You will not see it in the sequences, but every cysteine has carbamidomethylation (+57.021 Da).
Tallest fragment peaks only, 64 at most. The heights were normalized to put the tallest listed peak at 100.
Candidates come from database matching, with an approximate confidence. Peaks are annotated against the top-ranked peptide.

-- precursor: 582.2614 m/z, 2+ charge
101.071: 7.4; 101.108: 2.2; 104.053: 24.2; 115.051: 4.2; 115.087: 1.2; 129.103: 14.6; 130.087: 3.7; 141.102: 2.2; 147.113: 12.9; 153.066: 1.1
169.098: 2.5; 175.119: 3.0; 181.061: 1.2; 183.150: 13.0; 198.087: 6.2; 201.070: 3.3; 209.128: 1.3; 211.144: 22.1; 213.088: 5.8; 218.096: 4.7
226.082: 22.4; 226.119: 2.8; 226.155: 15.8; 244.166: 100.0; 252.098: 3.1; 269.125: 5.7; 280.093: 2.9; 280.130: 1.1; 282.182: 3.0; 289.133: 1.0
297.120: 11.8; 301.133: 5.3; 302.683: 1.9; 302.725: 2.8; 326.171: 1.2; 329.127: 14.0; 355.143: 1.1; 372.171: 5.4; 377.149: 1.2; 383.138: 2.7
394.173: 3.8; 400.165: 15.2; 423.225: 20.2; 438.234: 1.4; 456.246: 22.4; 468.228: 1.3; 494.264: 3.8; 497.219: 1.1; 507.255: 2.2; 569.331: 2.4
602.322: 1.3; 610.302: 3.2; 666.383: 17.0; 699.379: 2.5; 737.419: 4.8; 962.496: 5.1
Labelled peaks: y1 = 147.113, y2 = 244.166, y4 = 456.246, y5 = 569.331, y6 = 666.383, y7 = 737.419, y1-H2O = 129.103, y1-NH3 = 130.087, y2-H2O = 226.155, y4-H2O = 438.234, b2-H3PO4 = 201.070, b3-H3PO4 = 329.127, b4-H3PO4 = 400.165, b5-H3PO4 = 497.219, b6-H3PO4 = 610.302, internal AP-CO = 141.102, internal AP = 169.098, internal PL-CO = 183.150, internal PL = 211.144, internal PD = 213.088, internal APL = 282.182, internal LPD = 326.171, internal PLPD = 423.225, immonium Q = 101.071, immonium K = 101.108, immonium M = 104.053
Best candidate: MS(ph)QAPLPDPK
Estimated probability: 0.99
Mods: phosphorylation on S2
Formula: C47H79N12O18PS
Precursor error: -1.0 ppm
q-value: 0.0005
Measured neutral mass: 1162.508 Da
Order taken from the database: M1-Q3, P7-D8

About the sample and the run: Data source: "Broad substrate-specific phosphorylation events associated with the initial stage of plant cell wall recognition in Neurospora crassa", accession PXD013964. The sample is from Neurospora crassa. Sample details: strain: FGSC 2489; genotype: wild type; medium: Vogel's salts, pre-grown on 2% sucrose; treatment: D-xylose; dose: 2 mM; time: 2 minute; extract: IMAC phosphopeptide enrichment. Digested with trypsin. The peptides were measured on Q Exactive.